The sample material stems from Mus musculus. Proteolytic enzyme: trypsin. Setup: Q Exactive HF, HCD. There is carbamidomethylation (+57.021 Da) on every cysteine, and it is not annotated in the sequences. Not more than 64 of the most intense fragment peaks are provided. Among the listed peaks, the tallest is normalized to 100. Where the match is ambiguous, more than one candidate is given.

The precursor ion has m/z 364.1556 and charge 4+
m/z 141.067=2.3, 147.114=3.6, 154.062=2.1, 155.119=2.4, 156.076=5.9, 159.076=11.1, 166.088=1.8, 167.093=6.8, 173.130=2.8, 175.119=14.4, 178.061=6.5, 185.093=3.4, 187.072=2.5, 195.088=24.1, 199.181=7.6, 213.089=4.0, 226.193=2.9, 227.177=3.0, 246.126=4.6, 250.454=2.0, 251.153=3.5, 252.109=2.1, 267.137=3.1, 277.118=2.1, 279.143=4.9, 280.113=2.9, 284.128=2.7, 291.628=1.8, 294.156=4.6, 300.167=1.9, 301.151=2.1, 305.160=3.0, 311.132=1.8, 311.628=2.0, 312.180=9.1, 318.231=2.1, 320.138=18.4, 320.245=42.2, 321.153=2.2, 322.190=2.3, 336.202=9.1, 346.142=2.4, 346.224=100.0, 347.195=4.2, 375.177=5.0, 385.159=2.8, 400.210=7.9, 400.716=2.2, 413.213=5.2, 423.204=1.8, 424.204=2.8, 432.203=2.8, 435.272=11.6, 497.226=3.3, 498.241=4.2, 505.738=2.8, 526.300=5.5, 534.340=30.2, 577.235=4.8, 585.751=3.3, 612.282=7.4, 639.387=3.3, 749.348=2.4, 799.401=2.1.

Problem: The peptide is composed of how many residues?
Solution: 12 amino acid residues.

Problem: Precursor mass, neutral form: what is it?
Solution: Using (m/z − 1.00728) × 4, the mass is 1452.593 Da.

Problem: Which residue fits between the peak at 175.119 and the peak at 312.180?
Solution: The two peaks differ by 137.061; this matches histidine (H), residue mass 137.059.

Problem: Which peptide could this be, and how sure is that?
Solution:
  PDACFNHNGEHR 99%

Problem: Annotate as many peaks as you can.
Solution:
mz,ion
175.119,y1
312.180,y2
498.241,y4
612.282,y5
749.348,y6
375.177,y6++
250.454,y6+++
432.203,y7++
505.738,y8++
585.751,y9++
213.089,b2
284.128,b3
423.204,y3-H2O
424.204,y3-NH3
497.226,y8-NH3++
577.235,y9-NH3++
185.093,a2